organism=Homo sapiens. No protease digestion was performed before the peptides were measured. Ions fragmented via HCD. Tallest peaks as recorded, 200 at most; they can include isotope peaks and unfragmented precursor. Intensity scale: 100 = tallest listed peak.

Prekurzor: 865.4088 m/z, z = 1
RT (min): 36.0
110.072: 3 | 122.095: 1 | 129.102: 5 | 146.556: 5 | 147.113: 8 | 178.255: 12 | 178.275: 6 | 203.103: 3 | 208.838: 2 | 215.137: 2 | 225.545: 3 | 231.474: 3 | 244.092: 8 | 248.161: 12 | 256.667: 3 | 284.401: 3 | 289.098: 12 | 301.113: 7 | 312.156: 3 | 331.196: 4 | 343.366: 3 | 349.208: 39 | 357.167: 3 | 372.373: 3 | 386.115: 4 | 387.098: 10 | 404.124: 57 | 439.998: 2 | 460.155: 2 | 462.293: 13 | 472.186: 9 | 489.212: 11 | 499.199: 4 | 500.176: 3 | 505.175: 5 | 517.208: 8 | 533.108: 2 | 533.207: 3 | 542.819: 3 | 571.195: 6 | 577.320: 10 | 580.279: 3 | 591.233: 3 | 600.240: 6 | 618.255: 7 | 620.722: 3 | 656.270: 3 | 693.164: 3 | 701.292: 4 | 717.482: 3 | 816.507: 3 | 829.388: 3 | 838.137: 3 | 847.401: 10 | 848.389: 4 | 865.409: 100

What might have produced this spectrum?
CGQDITTK
Certainty: confident

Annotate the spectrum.
y1 147.113, y2 248.161, y3 349.208, y4 462.293, y5 577.320, b3 289.098, b4 404.124, b5 517.208, b6 618.255, y1-18 129.102, y3-18 331.196, b4-18 386.115, b4-17 387.098, b5-18 499.199, b5-17 500.176, b6-18 600.240, b7-18 701.292, a5 489.212, precursor-18 847.401, precursor-17 848.389, precursor 865.409, internal TT 203.103, internal IT 215.137, internal QD 244.092, internal GQD 301.113

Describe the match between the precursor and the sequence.
The calculated m/z equals 865.4084; accordingly, the error equals +0.5 ppm.

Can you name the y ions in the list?
y1, y2, y3, y4 and y5.

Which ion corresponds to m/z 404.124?
At m/z 404.124 the ion is b4, which denotes the first 4 residues (CGQD), charge 1+.

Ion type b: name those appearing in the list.
b3, b4, b5 and b6.